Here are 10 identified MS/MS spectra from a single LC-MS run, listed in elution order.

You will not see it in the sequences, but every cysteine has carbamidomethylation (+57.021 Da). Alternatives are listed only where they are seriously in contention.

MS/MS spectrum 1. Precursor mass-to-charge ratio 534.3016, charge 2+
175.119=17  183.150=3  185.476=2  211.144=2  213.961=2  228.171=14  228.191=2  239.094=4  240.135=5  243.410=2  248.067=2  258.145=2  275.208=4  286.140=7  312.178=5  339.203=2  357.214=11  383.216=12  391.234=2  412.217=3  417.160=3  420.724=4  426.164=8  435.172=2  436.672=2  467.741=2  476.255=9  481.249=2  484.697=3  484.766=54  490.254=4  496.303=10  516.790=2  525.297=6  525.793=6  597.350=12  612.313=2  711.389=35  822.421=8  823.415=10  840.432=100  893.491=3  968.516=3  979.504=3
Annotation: y1 +R (175.12), y2 +H (312.18), y3 +A (383.22), y4 +L (496.30), y5 +T (597.35), y6 +N (711.39), y7 +E (840.43), y7²⁺ (420.72), y8 +K (968.52), y8²⁺ (484.77), b2 +VK (228.17), b3 +E (357.21), b8 (893.49), y7-H2O (822.42), y7-NH3 (823.42), y8-NH3²⁺ (476.26), b2-NH3 (211.14), b3-H2O (339.20), precursor-H2O²⁺ (525.30), precursor-NH3²⁺ (525.79), int KE-H2O (240.14), int KE (258.15)
ID: VKENTLAHR - 99%
Formula: C45H78N16O14
Intensity explained: 83%
Cleavages seen: 8 of 8
From protein: CTP synthase (pyrG, O67353)
Protein positions: 435-443

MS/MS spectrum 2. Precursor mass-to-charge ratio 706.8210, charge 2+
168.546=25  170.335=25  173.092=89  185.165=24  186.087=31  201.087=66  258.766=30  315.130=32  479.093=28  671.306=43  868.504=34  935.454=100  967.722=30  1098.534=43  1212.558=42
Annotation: y7 (935.45), y9 +NY (1212.56), y10²⁺ +E (671.31), b2 +AE (201.09), b3 +N (315.13), a2 (173.09)
ID: AENYSEEEWKK - 90%
Formula: C62H89N15O23
Intensity explained: 58%
Cleavages seen: 4 of 10
From protein: Dehydrogenase (udh, O67126)
Protein positions: 197-207

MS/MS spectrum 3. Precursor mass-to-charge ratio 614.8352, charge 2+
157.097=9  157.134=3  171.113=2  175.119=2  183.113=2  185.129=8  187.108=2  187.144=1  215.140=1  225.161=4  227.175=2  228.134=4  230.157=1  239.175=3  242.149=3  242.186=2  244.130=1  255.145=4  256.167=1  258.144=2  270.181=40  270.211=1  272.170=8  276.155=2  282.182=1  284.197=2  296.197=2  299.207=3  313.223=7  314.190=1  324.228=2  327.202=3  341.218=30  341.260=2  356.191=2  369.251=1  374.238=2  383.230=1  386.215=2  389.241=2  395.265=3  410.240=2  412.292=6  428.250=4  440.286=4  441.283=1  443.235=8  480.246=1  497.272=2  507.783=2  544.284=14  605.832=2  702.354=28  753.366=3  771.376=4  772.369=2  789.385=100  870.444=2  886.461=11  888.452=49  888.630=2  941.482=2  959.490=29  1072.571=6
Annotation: y1 +R (175.12), y2 +P (272.17), y3 +N (386.22), y4 +G (443.24), y5 +T (544.28), y7 +SA (702.35), y8 +S (789.39), y9 +V (888.45), y10 +A (959.49), y10²⁺ (480.25), y11 +L (1072.57), b2 +GV (157.10), b3 +L (270.18), b4 +A (341.22), b5 +V (440.29), y2-NH3 (255.15), y8-H2O (771.38), y9-H2O (870.44), y10-H2O (941.48), a3 (242.19), a4 (313.22), a5 (412.29), precursor-H2O²⁺ (605.83), int LA-CO (157.13), int AV (171.11), int LA (185.13), int VS (187.11), int AVS (258.14), int VLA (284.20)
ID: GVLAVSSATGNPR - 99%
Formula: C51H89N17O18
Intensity explained: 82%
Cleavages seen: 10 of 12
From protein: Reverse gyrase 1 (rgy1, O67037)
Protein positions: 262-274

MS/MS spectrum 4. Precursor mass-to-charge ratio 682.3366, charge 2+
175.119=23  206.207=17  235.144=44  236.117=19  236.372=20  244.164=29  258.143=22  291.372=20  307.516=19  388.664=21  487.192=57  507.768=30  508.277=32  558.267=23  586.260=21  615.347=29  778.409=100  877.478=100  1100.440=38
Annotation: y1 +R (175.12), y5 (615.35), y6 +Y (778.41), y7 +V (877.48), y8²⁺ +H (507.77), b4 (487.19), b5 +V (586.26), a5 (558.27)
ID: ADYHVYELTPR - 99%
Formula: C62H90N16O19
Intensity explained: 58%
Cleavages seen: 5 of 10
From protein: Adhesion B (yfeA, O66870)
Protein positions: 50-60

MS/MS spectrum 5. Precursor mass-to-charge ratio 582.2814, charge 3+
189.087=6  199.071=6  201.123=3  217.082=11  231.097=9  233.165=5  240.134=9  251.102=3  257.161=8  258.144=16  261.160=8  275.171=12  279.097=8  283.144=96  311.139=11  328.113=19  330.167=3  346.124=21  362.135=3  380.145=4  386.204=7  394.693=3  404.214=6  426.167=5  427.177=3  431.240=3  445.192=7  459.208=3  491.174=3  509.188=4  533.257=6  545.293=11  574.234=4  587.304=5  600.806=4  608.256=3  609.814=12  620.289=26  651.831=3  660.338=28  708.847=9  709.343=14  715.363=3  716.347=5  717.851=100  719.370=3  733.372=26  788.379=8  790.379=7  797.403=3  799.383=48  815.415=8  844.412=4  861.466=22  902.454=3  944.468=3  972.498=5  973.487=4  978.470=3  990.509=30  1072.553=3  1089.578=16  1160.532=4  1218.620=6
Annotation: y2 +QK (275.17), y3 +E (404.21), y4 +E (533.26), y5 +S (620.29), y6 +L (733.37), y7 +K (861.47), y7²⁺ (431.24), y8 +E (990.51), y9 +V (1089.58), y9²⁺ (545.29), y10 +E (1218.62), y10²⁺ (609.81), y11²⁺ +T (660.34), y12²⁺ +D (717.85), y13²⁺ +Y (799.38), b2 +FY (311.14), b3 +D (426.17), y2-H2O (257.16), y2-NH3 (258.14), y3-H2O (386.20), y6-H2O (715.36), y6-NH3 (716.35), y8-H2O (972.50), y8-NH3 (973.49), y9-NH3 (1072.55), y10-H2O²⁺ (600.81), y11-NH3²⁺ (651.83), y12-H2O²⁺ (708.85), y12-NH3²⁺ (709.34), y13-H2O²⁺ (790.38), a2 (283.14), int DT-CO (189.09), int DT-H2O (199.07), int LS (201.12), int DT (217.08), int TE (231.10), int YD-CO (251.10), int YD (279.10), int DTE-H2O (328.11), int TEV (330.17), int DTE (346.12), int YDT-H2O (362.14), int YDT (380.15), int DTEV (445.19), int TEVE (459.21), int YDTE (509.19)
ID: FYDTEVEKLSEEQK - 99%
Formula: C77H117N17O29
Intensity explained: 89%
Cleavages seen: 12 of 13
From protein: Fructose-1,6-bisphosphate aldolase/phosphatase (fbp, O67659)
Protein positions: 361-374

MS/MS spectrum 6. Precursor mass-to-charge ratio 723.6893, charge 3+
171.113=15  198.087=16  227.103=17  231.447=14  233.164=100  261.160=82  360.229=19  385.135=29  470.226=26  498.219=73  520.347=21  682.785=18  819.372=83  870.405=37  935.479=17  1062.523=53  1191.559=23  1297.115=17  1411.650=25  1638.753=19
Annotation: y8 (1062.52), y9 +E (1191.56), y11 +GY (1411.65), y13²⁺ +PE (819.37), b2 +LF (261.16), b3 +V (360.23), a2 (233.16), int VA (171.11), int PE (227.10)
ID: LFVATPEGYEPNSYYYKK - 90%
Formula: C104H145N21O30
Intensity explained: 59%
Cleavages seen: 6 of 17
From protein: Ornithine carbamoyltransferase (argF, O67607)
Protein positions: 176-193

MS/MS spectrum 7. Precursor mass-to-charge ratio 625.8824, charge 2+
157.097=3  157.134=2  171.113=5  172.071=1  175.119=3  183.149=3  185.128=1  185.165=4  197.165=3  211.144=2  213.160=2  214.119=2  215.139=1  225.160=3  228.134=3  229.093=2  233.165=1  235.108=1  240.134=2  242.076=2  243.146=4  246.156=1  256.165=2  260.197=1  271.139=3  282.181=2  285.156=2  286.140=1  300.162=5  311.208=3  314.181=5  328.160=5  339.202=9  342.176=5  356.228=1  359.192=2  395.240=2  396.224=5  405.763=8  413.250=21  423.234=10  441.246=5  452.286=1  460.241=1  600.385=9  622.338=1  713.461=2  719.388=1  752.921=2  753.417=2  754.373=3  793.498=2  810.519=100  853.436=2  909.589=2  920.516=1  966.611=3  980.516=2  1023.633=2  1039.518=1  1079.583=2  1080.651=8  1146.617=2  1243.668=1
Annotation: y1 +R (175.12), y2 +A (246.16), y6 (600.39), y7 +I (713.46), y8 +P (810.52), y8²⁺ (405.76), y9 +V (909.59), y10 +G (966.61), y11 +G (1023.63), y12 +G (1080.65), b2 +GL (171.11), b3 +G (228.13), b4 +G (285.16), b5 +G (342.18), b6 +V (441.25), y8-NH3 (793.50), b6-H2O (423.23), a5 (314.18), a6 (413.25), int GV (157.10), int AI-CO (157.13), int GGG (172.07), int PI-CO (183.15), int AI (185.13), int PI (211.14), int GGV (214.12), int GGGV (271.14), int PIGA (339.20), int PIGAI (452.29)
ID: GLGGGVPIGAILAR - 99%
Formula: C56H99N17O15
Intensity explained: 74%
Cleavages seen: 9 of 13
From protein: Acetylornithine aminotransferase (argD, O66442)
Protein positions: 243-256

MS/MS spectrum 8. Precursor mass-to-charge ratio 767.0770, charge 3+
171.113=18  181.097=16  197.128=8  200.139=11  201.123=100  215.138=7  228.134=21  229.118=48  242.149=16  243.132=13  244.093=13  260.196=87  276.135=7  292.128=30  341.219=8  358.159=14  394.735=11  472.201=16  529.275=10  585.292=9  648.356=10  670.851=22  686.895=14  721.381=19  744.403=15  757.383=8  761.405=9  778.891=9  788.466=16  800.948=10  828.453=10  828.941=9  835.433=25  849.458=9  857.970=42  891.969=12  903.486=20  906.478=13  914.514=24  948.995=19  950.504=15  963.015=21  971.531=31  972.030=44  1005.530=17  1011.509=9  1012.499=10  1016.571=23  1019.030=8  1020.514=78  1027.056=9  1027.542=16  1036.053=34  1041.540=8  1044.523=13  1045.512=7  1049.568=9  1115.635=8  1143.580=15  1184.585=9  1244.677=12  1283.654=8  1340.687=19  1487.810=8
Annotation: y2 +IK (260.20), y7 (788.47), y7²⁺ (394.74), y8 +D (903.49), y9 +L (1016.57), y10 +V (1115.64), y11 +E (1244.68), y12²⁺ +K (686.90), y13 +D (1487.81), y13²⁺ (744.40), y14²⁺ +L (800.95), y15²⁺ +N (857.97), y16²⁺ +L (914.51), y17²⁺ +N (971.53), y18²⁺ +E (1036.05), b2 +DL (229.12), b3 +E (358.16), b4 +N (472.20), b5 +L (585.29), b10 (1184.59), b11 +V (1283.65), b17²⁺ (963.02), b18²⁺ +D (1020.51), y15-NH3²⁺ (849.46), y18-H2O²⁺ (1027.06), y18-NH3²⁺ (1027.54), b18-H2O²⁺ (1011.51), a2 (201.12), precursor-NH3³⁺ (761.41), int NL-CO (200.14), int LE-CO (215.14), int NL (228.13), int LE (243.13), int EN (244.09), int LNL (341.22), y17²⁺+i (972.03)
ID: DLENLNLDKEVLDSIRGDIK - 99%
Formula: C98H167N27O36
Intensity explained: 68%
Cleavages seen: 14 of 19
From protein: Uncharacterized protein (aq_199, O66578)
Protein positions: 52-71

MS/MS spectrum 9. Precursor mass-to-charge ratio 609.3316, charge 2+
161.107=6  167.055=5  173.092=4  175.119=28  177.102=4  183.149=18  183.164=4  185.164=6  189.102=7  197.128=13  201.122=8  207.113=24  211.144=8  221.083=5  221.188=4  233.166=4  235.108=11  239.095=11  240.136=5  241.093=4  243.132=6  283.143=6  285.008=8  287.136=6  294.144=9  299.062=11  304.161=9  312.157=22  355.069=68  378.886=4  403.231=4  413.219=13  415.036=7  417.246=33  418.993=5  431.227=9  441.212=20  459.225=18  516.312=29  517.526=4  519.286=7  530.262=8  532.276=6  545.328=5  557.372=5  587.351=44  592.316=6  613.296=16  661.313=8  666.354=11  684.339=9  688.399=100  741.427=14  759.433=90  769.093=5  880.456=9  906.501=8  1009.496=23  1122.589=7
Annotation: y1 +R (175.12), y2 +E (304.16), y3 +L (417.25), y4 +V (516.31), y5 +A (587.35), y6 +T (688.40), y7 +A (759.43), y8 +F (906.50), b3 +(-17.03)-QIS (312.16), b4 +F (459.23), b5 +A (530.26), y2-NH3 (287.14), y7-H2O (741.43), b2-H2O (207.11), b3-H2O (294.14), b4-H2O (441.21), b6-H2O (613.30), b7-H2O (684.34), a2 (197.13), a4 (431.23), int AT (173.09), int IS (201.12), int SF (235.11), int LE (243.13)
ID: (-17.03)-QISFATAVLER - 99%
Formula: C55H88N14O17
Intensity explained: 63%
Cleavages seen: 8 of 10
From protein: A-adding tRNA nucleotidyltransferase (aq_411, O66728)
Protein positions: 202-212

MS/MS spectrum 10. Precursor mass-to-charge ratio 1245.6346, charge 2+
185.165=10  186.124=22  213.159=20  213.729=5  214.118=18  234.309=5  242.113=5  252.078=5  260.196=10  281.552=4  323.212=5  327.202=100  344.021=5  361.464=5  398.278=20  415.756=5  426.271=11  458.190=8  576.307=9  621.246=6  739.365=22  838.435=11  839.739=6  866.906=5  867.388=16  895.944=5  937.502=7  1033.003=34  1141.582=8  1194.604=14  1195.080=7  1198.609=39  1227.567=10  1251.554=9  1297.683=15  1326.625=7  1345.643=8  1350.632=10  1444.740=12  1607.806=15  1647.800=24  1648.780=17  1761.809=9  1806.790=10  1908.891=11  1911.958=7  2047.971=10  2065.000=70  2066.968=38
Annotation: y2 +LK (260.20), y5 +SND (576.31), y6 +Y (739.37), y7 +V (838.44), y8 +V (937.50), y10 +GF (1141.58), y11 +G (1198.61), y12 +V (1297.68), y13 +F (1444.74), y14 +Y (1607.81), y19 (2065.00), y19²⁺ (1033.00), b2 +IV (213.16), b3 +N (327.20), b4 +V (426.27), y19-NH3 (2047.97), a2 (185.17), a4 (398.28), int VN-CO (186.12), int VN (214.12), int PGS (242.11), int PGSSE (458.19)
ID: IVNVPGSSEYFVGGFVVYSNDLK - 99%
Formula: C116H172N26O35
Intensity explained: 65%
Cleavages seen: 13 of 22
From protein: CinA C-terminal domain-containing protein (aq_1996, O67801)
Protein positions: 107-129

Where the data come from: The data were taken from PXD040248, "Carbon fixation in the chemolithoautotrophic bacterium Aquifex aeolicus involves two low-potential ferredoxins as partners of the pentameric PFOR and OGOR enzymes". Organism of origin: Aquifex aeolicus. Sample details: strain: VF5; material: cells; medium: SME mineral medium with H2/CO2 and thiosulfate; time: late exponential phase; extract: soluble fraction. Cleavage enzyme: trypsin. The measurements used Q Exactive as the mass spectrometer and HCD for fragmentation.